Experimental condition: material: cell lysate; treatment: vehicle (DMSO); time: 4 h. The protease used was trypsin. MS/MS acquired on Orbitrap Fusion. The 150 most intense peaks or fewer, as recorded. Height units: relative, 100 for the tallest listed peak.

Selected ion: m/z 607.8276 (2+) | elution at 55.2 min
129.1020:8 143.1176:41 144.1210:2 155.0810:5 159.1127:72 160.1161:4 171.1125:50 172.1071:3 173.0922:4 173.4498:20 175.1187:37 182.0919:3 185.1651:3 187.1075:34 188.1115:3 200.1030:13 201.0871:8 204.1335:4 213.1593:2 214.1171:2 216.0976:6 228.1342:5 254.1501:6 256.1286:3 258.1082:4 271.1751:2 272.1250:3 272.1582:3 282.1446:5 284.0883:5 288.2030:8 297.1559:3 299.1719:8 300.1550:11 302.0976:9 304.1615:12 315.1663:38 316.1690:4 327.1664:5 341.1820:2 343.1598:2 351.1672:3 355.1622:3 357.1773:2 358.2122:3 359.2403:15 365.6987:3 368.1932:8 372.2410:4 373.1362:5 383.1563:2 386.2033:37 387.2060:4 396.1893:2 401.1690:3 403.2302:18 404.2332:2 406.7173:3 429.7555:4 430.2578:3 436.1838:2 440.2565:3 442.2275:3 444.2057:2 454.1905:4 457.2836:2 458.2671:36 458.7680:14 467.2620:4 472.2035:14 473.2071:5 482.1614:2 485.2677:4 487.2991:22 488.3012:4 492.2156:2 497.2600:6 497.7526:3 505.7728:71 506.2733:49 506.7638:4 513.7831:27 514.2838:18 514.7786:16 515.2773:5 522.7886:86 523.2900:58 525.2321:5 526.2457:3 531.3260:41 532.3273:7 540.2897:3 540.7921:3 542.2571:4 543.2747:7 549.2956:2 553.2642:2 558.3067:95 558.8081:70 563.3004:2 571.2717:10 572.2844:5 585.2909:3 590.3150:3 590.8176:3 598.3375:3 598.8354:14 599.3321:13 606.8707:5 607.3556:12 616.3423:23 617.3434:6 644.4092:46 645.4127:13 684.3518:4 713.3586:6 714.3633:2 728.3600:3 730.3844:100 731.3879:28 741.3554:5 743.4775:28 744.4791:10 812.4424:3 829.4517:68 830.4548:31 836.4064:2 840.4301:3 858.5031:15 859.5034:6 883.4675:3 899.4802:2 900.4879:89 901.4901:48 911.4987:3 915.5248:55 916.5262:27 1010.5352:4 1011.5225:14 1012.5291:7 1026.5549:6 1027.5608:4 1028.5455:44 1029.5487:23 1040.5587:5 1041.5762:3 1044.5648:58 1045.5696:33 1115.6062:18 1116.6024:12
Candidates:
1. SVQAVNEQALR (prob. 0.99)
Calculated mass: 1213.6415 Da
Cleavages seen: 9 of 10
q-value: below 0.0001
Source protein: Glutamate--ammonia ligase, catalytic domain protein (glnA, C0CU24)
Protein positions: 174-184
Taxon: [Clostridium] asparagiforme
Order not fixed by the main ion series: S1-V2
Matched peaks: y6 730.3844 | y8 900.4879 | a2 159.1127 | y9-18(2+) 505.7728 | y7 829.4517 | y9-18(2+) iso1 506.2733 | y8 iso1 901.4901 | y9 1028.5455 | b3 315.1663 | b4 386.2033 | y1 175.1187 | b2 187.1075 | y7 iso1 830.4548 | y6 iso1 731.3879 | y5 616.3423 | y9 iso1 1029.5487 | y4 487.2991 | y9(2+) 514.7786 | y3 359.2403 | y9-17 1011.5225 | internal QA 200.1030 | internal VQA 299.1719 | y2 288.2030 | b4-18 368.1932 | y9-17 iso1 1012.5291 | y5 iso1 617.3434 | y6-17 713.3586 | y9(2+) iso1 515.2773 | internal VQ 228.1342 | b5 485.2677 | b3 iso1 316.1690 | b4 iso1 387.2060 | y9-18 1010.5352 | internal EQ 258.1082 | y4 iso1 488.3012 | a2 iso1 160.1161 | b5-18 467.2620 | b3-18 297.1559 | internal QA-28 172.1071 | b2 iso1 188.1115 | y8-17 883.4675 | y7-17(2+) 406.7173 | y6(2+) 365.6987 | b7 728.3600 | internal EQAL 442.2275 | internal VN 214.1171 | internal VNE 343.1598 | y6-17 iso1 714.3633 | y2-17 271.1751
Looks chimeric with: VAEGDVIKVER (2+, m/z 607.84): b2 171.1125 | b3 300.1550 | y2 304.1615 | b4 357.1773 | y3 403.2302 | b5 472.2035 | y4 531.3260 | b6 571.2717 | y5 644.4092 | b7 684.3518 | y6 743.4775 | y7 858.5031 | y8 915.5248 | b10 1040.5587 | y9 1044.5648 | y10 1115.6062